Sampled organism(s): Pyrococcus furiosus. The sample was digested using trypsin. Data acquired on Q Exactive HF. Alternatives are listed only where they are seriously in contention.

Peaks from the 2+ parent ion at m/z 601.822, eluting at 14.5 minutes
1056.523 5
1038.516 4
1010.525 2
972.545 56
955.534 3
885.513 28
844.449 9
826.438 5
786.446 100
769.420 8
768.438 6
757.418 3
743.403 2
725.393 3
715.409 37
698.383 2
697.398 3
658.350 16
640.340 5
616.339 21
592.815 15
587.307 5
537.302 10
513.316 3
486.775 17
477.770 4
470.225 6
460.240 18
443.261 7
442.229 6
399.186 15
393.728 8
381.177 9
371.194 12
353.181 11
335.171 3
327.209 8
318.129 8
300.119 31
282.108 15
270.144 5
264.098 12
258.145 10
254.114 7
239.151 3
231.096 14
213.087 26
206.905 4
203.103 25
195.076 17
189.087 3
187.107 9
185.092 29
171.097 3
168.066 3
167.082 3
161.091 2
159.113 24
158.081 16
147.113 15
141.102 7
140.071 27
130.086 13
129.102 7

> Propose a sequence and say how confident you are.
ETSVAVRPSEK 99%

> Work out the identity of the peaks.
129.102: y1-H2O, 130.086: y1-NH3, 147.113: y1, 159.113: internal SV-CO, 161.091: internal TS-CO, 167.082: internal PS-H2O, 185.092: internal PS, 187.107: internal SV, 189.087: internal TS, 203.103: a2, 213.087: b2-H2O, 231.096: b2, 258.145: y2-H2O, 300.119: b3-H2O, 318.129: b3, 393.728: y7 2+, 399.186: b4-H2O, 442.229: y4-H2O, 443.261: y8 2+, 460.240: y4, 470.225: b5-H2O, 477.770: y9-H2O 2+, 486.775: y9 2+, 537.302: y10 2+, 587.307: b6, 592.815: prec-H2O 2+, 616.339: y5, 697.398: y6-H2O, 698.383: y6-NH3, 715.409: y6, 725.393: b7-H2O, 743.403: b7, 768.438: y7-H2O, 769.420: y7-NH3, 786.446: y7, 885.513: y8, 972.545: y9, 1038.516: b10-H2O, 1056.523: b10

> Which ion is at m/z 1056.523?
It is b10 at m/z 1056.523: the first 10 residues (ETSVAVRPSE), charge 1+.

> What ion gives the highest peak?
The peak at m/z 786.446 is y7: the last 7 residues (AVRPSEK), charge 1+.